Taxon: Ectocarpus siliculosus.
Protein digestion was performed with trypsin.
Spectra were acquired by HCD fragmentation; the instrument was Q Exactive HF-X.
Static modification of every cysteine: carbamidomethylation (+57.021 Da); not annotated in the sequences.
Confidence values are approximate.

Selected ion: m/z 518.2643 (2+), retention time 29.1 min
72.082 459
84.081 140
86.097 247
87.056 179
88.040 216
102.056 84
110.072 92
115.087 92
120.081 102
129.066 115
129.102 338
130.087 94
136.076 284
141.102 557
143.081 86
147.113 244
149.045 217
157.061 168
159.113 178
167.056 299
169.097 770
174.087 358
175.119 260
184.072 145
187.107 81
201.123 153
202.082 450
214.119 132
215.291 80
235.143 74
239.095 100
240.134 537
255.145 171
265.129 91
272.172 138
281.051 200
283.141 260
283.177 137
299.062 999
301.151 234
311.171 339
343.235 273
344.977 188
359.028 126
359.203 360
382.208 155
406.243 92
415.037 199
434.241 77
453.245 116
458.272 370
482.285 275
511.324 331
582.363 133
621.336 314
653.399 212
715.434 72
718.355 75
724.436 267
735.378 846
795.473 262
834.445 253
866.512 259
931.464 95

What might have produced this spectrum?
NSVNYVSPR
Certainty: very high

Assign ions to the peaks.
[(735.378, "y6+"), (72.082, "imm. V"), (202.082, "b2+"), (458.272, "y4+"), (359.203, "y3+"), (174.087, "a2+"), (311.171, "y5++"), (621.336, "y5+"), (136.076, "imm. Y"), (283.141, "b3-H2O+"), (175.119, "y1+"), (834.445, "y7+"), (301.151, "b3+"), (87.056, "a1+"), (255.145, "y2-NH3+"), (184.072, "b2-H2O+"), (272.172, "y2+"), (718.355, "y6-NH3+")]

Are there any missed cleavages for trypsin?
Missed sites: 0.

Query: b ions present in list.
b2 and b3.

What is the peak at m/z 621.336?
It is y5+ at m/z 621.336: the last 5 residues (YVSPR), charge 1+.

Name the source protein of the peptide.
Photosystem II CP43 reaction center protein (psbC, D1J6Z5), residues 416 to 424.